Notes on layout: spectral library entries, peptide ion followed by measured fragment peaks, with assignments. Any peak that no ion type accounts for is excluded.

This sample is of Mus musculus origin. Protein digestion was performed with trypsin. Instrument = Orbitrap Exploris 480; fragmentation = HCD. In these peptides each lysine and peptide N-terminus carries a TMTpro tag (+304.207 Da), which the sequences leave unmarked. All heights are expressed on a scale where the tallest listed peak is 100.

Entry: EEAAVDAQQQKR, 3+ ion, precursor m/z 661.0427
(175.120 45.18) y1;(305.216 24.96) whole tag;(434.260 25.98) b1;(531.825 100.00) y6(2+);(563.305 42.63) b2;(634.341 54.82) b3;
(705.380 69.21) b4;(774.433 20.14) y11(2+);(804.448 20.14) b5;(863.545 15.90) y4;(919.477 72.61) b6;(1062.643 44.79) y6;
(1177.670 45.14) y7;(1276.742 23.50) y8;(1347.777 31.60) y9;(1418.812 21.66) y10;(1547.862 21.08) y11
Est. probability: 0.99

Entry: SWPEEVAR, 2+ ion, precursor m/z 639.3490
(175.120 100.00) y1;(229.131 23.07) y2-17;(305.216 33.74) whole tag;(345.227 48.64) y3;(392.249 31.50) b1;(474.271 26.57) y4;
(578.330 54.50) b2;(683.342 21.28) y6-17;(700.367 33.19) y6;(804.428 34.31) b4;(933.470 41.99) b5
Est. probability: 0.99

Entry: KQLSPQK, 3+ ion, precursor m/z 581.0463
(305.215 17.00) whole tag;(433.293 4.54) b2(2+);(451.322 100.00) y1;(489.835 4.55) b3(2+);(579.382 7.35) y2;(676.433 27.39) y3;
(763.467 10.39) y4;(876.551 5.36) y5
Est. probability: 0.99